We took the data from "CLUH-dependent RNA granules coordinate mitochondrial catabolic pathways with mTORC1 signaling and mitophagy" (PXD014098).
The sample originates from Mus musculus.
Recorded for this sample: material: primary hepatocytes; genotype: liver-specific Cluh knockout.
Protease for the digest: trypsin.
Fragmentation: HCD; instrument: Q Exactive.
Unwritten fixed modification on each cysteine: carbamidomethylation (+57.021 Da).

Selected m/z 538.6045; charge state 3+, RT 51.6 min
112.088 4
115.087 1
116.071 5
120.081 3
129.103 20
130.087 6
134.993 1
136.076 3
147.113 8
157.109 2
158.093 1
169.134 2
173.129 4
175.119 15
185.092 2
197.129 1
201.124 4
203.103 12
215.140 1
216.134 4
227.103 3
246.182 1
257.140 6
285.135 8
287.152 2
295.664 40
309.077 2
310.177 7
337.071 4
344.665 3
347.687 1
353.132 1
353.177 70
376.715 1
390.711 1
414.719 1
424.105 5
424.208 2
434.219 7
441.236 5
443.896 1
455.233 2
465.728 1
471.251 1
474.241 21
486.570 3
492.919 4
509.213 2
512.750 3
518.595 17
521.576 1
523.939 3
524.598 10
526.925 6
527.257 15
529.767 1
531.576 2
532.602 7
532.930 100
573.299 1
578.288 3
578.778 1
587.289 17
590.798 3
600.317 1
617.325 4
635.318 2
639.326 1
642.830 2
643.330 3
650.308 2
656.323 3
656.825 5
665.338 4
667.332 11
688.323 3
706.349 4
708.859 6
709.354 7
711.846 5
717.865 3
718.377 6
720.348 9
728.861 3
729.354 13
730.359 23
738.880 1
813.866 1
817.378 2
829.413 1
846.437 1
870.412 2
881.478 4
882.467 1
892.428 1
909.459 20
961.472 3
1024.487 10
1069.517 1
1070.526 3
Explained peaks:
- 175.119: y1
- 434.219: y3
- 295.664: y4++
- 353.177: y5++
- 474.241: y7++
- 587.289: y9++
- 665.338: y10++
- 443.896: y10+++
- 738.880: y11++
- 492.919: y11+++
- 285.135: b2
- 441.236: b3
- 667.332: b5
- 390.711: b6++
- 909.459: b7
- 455.233: b7++
- 1024.487: b8
- 512.750: b8++
- 590.798: b9++
- 656.323: b10++
- 720.348: b11++
- 157.109: y1-H2O
- 158.093: y1-NH3
- 573.299: y4-NH3
- 287.152: y4-NH3++
- 688.323: y5-NH3
- 344.665: y5-NH3++
- 465.728: y7-NH3++
- 578.288: y9-H2O++
- 578.778: y9-NH3++
- 656.825: y10-NH3++
- 730.359: y11-NH3++
- 424.208: b3-NH3
- 650.308: b5-NH3
- 892.428: b7-NH3
- 257.140: a2
- 532.602: precursor-H2O+++
- 532.930: precursor-NH3+++
- 227.103: PE internal
- 112.088: R-NH3 immonium
- 120.081: F immonium
Proposed peptides:
- HFRPELEDRMQR (very strong, 99%)
Intensity explained: 64%; Cleavages seen: 10 of 11; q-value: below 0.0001; Protein match: NADH dehydrogenase [ubiquinone] flavoprotein 1, mitochondrial (Ndufv1, Q91YT0); Residues: 441-452; Protein's organism: Mus musculus; Measured neutral mass: 1612.792 Da; Order not shown by the fragments: P4-E5